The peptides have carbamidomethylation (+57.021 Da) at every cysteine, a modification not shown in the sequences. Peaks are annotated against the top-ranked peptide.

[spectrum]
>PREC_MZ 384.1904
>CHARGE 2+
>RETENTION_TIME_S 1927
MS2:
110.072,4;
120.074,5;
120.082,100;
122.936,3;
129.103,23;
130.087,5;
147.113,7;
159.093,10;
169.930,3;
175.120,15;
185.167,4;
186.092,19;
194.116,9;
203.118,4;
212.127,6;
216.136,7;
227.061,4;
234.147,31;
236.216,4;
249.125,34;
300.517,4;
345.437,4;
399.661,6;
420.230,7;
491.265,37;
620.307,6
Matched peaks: 147.113 (y_1); 234.147 (y_2); 420.230 (y_3); 491.265 (y_4); 620.307 (y_5); 129.103 (y_1-H2O); 130.087 (y_1-NH3); 216.136 (y_2-H2O); 249.125 (a_2); 120.082 (immonium F); 159.093 (immonium W)
Candidate: FEAWSK
Conf.: 99%
Molecular formula: C37H50N8O10
Bond coverage: 5 of 5
Protein match: Cilia- and flagella-associated protein 47 (CFAP47, Q6ZTR5)
Location: 1692-1697
Species: Homo sapiens
Order not fixed by the main ion series: none

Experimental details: The sample was taken from Homo sapiens. The protease here was trypsin. Precursors were fragmented using HCD.